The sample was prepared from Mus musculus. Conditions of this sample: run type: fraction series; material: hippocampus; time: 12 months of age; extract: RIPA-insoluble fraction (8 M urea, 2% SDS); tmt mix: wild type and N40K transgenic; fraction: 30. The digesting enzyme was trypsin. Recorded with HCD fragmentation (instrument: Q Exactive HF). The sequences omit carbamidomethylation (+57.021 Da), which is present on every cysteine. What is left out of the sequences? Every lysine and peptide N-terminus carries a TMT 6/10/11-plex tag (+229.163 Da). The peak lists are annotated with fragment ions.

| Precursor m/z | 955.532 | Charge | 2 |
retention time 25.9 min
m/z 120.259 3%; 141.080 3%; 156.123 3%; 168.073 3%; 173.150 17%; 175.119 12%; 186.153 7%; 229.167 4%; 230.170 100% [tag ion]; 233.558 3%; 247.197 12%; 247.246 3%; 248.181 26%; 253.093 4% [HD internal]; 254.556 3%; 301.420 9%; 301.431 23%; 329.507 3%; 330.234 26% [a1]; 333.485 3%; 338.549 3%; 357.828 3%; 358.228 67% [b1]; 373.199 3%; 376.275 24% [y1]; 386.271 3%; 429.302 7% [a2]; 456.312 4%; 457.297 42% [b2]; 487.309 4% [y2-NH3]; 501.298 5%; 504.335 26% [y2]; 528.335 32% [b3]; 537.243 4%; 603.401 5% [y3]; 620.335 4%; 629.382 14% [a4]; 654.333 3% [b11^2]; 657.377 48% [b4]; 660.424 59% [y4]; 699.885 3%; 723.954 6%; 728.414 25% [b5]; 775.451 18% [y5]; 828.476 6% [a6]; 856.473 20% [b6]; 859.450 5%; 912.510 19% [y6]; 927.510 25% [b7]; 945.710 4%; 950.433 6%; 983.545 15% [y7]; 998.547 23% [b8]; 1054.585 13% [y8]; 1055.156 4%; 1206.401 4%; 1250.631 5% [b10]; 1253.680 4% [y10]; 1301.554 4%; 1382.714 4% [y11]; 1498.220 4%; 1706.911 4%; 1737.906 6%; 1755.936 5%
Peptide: QVAEAQAAHDGVQK
Confidence: 99%
Modified residues: only the fixed ones
Chemical formula: C76[13C]8H138N22[15N]2O26
Theoretical neutral mass: 1909.0423 Da
Backbone bonds with an ion: 13 of 13
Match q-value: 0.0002
Taxon: Mus musculus
Precursor neutral mass: 1909.049 Da
Order not fixed by the main ion series: none